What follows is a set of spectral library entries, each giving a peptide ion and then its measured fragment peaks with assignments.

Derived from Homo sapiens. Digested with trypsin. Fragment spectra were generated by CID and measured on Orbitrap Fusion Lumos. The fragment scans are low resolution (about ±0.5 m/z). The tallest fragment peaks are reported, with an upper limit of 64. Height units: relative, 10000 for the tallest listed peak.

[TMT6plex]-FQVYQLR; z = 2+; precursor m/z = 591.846
175.1 : 1219 = y1
230.2 : 4082
271.2 : 829 = y2-17
276.2 : 1242
292.2 : 722
349.3 : 1167 = a1
376.3 : 1131
377.3 : 2937 = b1
384.5 : 919
393.3 : 776
416.3 : 660 = y3
428.0 : 829
458.2 : 652
475.2 : 1268
477.3 : 592 = a2
498.8 : 790
505.3 : 4045 = b2
522.4 : 3499
545.3 : 762
546.2 : 651
560.1 : 731
561.5 : 584
562.4 : 693 = y4-17
569.0 : 1348
569.8 : 555
571.0 : 2637
574.1 : 844
575.3 : 2238
576.4 : 1559
579.2 : 2266
580.2 : 1027
580.9 : 953
583.1 : 10000 = precursor-18^2+
586.0 : 1058
604.4 : 5703 = b3
661.4 : 3528
678.4 : 1879 = y5
708.4 : 2006
743.5 : 810
765.5 : 1235
767.5 : 4465 = b4
779.5 : 1460
789.5 : 596 = y6-17
790.4 : 1643
804.5 : 559
806.6 : 5566 = y6
807.7 : 784 = y6 13C
809.4 : 579
822.5 : 3000
830.5 : 1197
867.6 : 578 = a5
895.6 : 7417 = b5
907.6 : 3071
953.6 : 3774
964.6 : 696
980.6 : 1702
1007.7 : 671
1008.6 : 6284 = b6
1010.7 : 723
1024.6 : 5957
1025.6 : 6885
1026.6 : 4326
1027.6 : 4521
1028.6 : 4614
ID confidence: high

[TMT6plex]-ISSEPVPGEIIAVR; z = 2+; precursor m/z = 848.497
284.2 : 408
315.3 : 875 = a1
343.3 : 1486 = b1
344.3 : 342
369.2 : 289
397.3 : 363
430.3 : 1123 = b2
431.3 : 271 = b2 13C
489.4 : 323 = a3
499.4 : 478 = b3-18
517.3 : 1307 = b3
518.4 : 492 = b3 13C
563.7 : 377
571.5 : 1569 = y5
572.5 : 965
581.5 : 380 = y11-18^2+
588.0 : 440
618.4 : 1646 = a4
619.5 : 1206
628.4 : 543 = b4-18
646.5 : 5742 = b4
647.4 : 3486
743.5 : 956 = b5
744.5 : 828
814.6 : 1907 = a6
815.6 : 2074
817.1 : 1207
824.5 : 271 = b6-18
827.9 : 487
829.0 : 482
831.0 : 272
832.2 : 413
834.2 : 349
837.6 : 363 = y8-17
840.1 : 1423
842.5 : 781 = b6
854.6 : 1425 = y8
855.5 : 1793
1050.7 : 4856 = y10
1051.7 : 10000
1052.6 : 443
1125.7 : 975 = b9
1126.7 : 1506
1162.7 : 526 = y11-17
1174.9 : 561
1175.9 : 677
1179.8 : 370 = y11
1180.7 : 1294
1238.8 : 369 = b10
1239.8 : 792
1266.8 : 484 = y12
1267.8 : 1835
1352.8 : 554
1353.8 : 1259 = y13
1354.8 : 6680
1355.7 : 418
1423.9 : 458
1468.0 : 909
1522.9 : 1536
1539.0 : 1729
1539.9 : 1357
1540.9 : 643
1542.0 : 1162
1543.0 : 1027
ID confidence: high